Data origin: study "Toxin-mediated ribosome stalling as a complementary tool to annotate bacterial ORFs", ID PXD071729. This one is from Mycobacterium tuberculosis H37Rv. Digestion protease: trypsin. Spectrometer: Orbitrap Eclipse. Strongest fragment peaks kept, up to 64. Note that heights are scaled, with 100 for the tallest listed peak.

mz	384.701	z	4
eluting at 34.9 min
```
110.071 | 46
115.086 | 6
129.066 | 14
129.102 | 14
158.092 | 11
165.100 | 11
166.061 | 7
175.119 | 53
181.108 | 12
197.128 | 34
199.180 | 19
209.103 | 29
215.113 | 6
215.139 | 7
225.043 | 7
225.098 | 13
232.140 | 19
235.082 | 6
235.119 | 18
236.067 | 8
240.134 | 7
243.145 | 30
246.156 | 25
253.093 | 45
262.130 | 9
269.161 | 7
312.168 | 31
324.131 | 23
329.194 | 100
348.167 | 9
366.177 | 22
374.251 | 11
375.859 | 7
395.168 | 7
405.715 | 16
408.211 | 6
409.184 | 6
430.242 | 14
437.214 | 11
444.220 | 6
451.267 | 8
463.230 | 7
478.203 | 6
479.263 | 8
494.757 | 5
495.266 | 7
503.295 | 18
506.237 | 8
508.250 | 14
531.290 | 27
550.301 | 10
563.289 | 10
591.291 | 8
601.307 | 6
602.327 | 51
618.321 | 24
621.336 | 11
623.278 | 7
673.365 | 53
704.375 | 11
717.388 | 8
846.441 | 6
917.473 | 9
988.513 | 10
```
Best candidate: EIAPHAAEVDEKAR
Estimated confidence: 99%
Competing matches: none found
Modifications: none
Calculated mass: 1534.7740 Da
Explained intensity: 30%
Bond coverage: 11 of 13
Peak identities:
```
110.071 | 46 (immonium H)
115.086 | 6 (none)
129.066 | 14 (none)
129.102 | 14 (none)
158.092 | 11 (y1-NH3)
165.100 | 11 (none)
166.061 | 7 (none)
175.119 | 53 (y1)
181.108 | 12 (none)
197.128 | 34 (none)
199.180 | 19 (none)
209.103 | 29 (none)
215.113 | 6 (none)
215.139 | 7 (a2)
225.043 | 7 (none)
225.098 | 13 (none)
232.140 | 19 (none)
235.082 | 6 (none)
235.119 | 18 (none)
236.067 | 8 (none)
240.134 | 7 (none)
243.145 | 30 (y4-H2O++)
246.156 | 25 (y2)
253.093 | 45 (none)
262.130 | 9 (none)
269.161 | 7 (none)
312.168 | 31 (none)
324.131 | 23 (none)
329.194 | 100 (none)
348.167 | 9 (none)
366.177 | 22 (none)
374.251 | 11 (y3)
375.859 | 7 (y10+++)
395.168 | 7 (none)
405.715 | 16 (none)
408.211 | 6 (y11+++)
409.184 | 6 (int. HAAE)
430.242 | 14 (none)
437.214 | 11 (none)
444.220 | 6 (none)
451.267 | 8 (none)
463.230 | 7 (none)
478.203 | 6 (none)
479.263 | 8 (none)
494.757 | 5 (y9++)
495.266 | 7 (none)
503.295 | 18 (y4)
506.237 | 8 (int. PHAAE)
508.250 | 14 (b10-H2O++)
531.290 | 27 (none)
550.301 | 10 (none)
563.289 | 10 (y10++)
591.291 | 8 (none)
601.307 | 6 (b6-H2O)
602.327 | 51 (none)
618.321 | 24 (y5)
621.336 | 11 (none)
623.278 | 7 (none)
673.365 | 53 (none)
704.375 | 11 (none)
717.388 | 8 (y6)
846.441 | 6 (y7)
917.473 | 9 (y8)
988.513 | 10 (y9)
```
Likely interfering peptide: LLDHAATTPGR/3 at m/z 384.54, with 232.14 y2; 329.19 y3; 430.24 y4; 479.26 b4; 531.29 y5; 550.30 b5; 602.33 y6; 621.34 b6; 673.37 y7